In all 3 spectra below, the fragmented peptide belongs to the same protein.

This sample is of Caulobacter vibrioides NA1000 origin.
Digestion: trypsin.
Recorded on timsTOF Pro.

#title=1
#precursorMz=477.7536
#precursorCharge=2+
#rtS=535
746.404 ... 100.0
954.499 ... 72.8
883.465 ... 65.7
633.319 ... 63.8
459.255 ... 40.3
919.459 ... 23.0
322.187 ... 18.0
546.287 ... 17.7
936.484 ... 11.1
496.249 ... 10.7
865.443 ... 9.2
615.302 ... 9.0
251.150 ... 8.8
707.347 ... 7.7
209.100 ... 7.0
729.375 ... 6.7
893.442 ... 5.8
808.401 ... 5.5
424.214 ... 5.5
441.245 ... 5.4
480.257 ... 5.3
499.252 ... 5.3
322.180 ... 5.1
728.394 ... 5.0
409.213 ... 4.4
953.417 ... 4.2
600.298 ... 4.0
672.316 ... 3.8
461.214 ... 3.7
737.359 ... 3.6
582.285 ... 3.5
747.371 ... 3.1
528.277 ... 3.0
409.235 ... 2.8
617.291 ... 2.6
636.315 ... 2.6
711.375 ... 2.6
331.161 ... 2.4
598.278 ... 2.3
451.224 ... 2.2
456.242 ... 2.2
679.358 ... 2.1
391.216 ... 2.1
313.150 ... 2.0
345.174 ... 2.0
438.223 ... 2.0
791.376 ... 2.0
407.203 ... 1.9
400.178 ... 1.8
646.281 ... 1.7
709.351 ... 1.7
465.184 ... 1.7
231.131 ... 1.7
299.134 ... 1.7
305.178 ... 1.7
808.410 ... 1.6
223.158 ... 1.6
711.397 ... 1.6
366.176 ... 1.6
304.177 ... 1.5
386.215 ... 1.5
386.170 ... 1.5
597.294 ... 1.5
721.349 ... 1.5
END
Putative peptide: AHLSSPNTK - 0.99
Assigned peaks: b2 = 209.100 | y2-NH3 = 231.131 | internal-HL = 251.150 | internal-SPN = 299.134 | b3-H2O = 304.177 | internal-PNT = 313.150 | b3 = 322.187 | y3-NH3 = 345.174 | b4 = 409.213 | y4-H2O = 441.245 | y4 = 459.255 | b5 = 496.249 | y5-H2O = 528.277 | y5 = 546.287 | y6-H2O = 615.302 | y6 = 633.319 | b7 = 707.347 | y7-H2O = 728.394 | y7-NH3 = 729.375 | y7 = 746.404 | b8-NH3 = 791.376 | b8 = 808.401 | y8-H2O = 865.443 | y8 = 883.465 | precursor = 954.499

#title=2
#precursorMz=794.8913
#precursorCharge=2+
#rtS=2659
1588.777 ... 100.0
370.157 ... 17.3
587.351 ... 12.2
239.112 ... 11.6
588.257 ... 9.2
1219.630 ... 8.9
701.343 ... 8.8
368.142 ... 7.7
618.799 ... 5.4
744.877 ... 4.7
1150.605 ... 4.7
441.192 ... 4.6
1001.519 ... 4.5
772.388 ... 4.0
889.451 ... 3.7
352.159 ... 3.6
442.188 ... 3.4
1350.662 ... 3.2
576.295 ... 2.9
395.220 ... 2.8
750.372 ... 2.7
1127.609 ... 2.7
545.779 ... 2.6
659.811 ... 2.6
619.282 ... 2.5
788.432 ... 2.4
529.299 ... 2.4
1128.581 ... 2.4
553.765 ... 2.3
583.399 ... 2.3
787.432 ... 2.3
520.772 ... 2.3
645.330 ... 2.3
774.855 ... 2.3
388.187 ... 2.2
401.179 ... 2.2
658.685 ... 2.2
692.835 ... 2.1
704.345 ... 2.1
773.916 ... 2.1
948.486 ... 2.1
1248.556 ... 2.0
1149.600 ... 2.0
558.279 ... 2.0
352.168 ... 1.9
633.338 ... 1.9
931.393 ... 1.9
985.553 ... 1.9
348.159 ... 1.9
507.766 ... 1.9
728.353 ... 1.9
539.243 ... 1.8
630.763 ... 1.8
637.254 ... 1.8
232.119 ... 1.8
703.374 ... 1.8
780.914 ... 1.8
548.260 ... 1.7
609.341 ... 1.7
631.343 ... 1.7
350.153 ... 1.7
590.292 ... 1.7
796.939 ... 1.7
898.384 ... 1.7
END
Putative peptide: THMAFLADDLLEGR - 0.99
Assigned peaks: b2 = 239.112 | internal-MAF = 350.153 | b3 = 370.157 | b4 = 441.192 | y5 = 587.351 | b5 = 588.257 | b6 = 701.343 | b7 = 772.388 | y9 = 1001.519 | y11 = 1219.630 | y12 = 1350.662 | precursor = 1588.777

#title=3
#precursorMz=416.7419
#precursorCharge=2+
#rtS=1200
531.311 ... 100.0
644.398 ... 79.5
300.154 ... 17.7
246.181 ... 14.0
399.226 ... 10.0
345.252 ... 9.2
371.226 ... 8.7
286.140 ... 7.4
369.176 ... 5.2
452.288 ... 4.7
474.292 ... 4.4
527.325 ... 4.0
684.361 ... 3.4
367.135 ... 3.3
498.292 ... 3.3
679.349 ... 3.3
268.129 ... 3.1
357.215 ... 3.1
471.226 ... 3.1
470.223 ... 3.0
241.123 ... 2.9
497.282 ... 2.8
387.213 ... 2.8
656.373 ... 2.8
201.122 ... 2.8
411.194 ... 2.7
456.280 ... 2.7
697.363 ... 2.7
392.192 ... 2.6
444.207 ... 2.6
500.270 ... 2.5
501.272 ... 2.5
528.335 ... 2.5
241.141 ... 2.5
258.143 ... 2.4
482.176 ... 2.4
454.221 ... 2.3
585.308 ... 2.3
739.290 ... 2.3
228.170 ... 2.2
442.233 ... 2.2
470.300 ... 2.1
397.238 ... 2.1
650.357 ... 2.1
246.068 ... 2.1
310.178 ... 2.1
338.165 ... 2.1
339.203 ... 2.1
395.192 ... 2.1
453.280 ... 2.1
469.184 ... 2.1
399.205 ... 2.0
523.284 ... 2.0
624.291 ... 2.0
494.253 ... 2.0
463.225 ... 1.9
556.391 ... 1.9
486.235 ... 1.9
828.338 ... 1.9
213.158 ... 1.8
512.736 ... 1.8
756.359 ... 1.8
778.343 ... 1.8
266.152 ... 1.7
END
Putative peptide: STIGEVVK - 0.99
Assigned peaks: y2-H2O = 228.170 | y2 = 246.181 | internal-GEV-H2O = 268.129 | internal-GEV = 286.140 | internal-IGE = 300.154 | y3 = 345.252 | internal-IGEV = 399.226 | y4-H2O = 456.280 | b5-H2O = 470.223 | y4 = 474.292 | y5 = 531.311 | y6 = 644.398

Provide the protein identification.
Aminopeptidase (CCNA_02933, A0A0H3CBT6).

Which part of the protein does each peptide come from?
THMAFLADDLLEGR (58-71), AHLSSPNTK (198-206), STIGEVVK (446-453).

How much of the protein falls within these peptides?
5% of the protein: 31 of 571 residues.